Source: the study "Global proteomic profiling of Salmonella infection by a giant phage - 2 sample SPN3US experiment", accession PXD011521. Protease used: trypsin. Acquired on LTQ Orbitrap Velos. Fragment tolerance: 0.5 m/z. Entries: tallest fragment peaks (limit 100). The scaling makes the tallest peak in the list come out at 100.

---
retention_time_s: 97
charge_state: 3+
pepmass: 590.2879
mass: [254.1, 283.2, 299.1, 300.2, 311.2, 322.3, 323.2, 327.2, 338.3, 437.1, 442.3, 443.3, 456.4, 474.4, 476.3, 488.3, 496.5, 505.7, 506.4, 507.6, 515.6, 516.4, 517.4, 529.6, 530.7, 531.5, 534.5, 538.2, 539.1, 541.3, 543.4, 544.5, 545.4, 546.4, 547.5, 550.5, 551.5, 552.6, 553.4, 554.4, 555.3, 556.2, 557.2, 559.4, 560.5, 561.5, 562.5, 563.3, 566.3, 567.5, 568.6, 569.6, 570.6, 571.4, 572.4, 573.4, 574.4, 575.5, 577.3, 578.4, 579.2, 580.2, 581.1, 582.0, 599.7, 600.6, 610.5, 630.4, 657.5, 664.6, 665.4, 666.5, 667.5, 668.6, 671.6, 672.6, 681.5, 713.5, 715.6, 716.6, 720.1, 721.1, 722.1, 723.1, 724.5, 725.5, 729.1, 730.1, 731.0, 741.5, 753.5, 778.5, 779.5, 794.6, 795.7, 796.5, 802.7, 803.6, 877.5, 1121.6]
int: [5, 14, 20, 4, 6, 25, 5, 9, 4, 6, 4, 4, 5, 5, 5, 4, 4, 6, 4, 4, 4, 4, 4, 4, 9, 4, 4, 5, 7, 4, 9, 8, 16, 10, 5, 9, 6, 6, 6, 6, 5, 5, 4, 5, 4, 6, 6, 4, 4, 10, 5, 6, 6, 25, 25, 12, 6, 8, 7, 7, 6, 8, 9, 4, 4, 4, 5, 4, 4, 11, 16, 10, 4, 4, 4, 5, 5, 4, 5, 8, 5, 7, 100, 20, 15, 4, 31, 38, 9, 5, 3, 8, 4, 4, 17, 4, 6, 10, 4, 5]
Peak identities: 730.1 y12^2+; 322.3 y2; 665.4 y5; 724.5 b12^2+; 283.2 a2; 803.6 y13^2+; 550.5 y4; 778.5 y6; 311.2 b2; 877.5 y7; 779.5 y6 13C
Proposed peptide: YFDELAH(+15.99)VLDLDFR, probability 45%
Precursor neutral mass: 1767.842 Da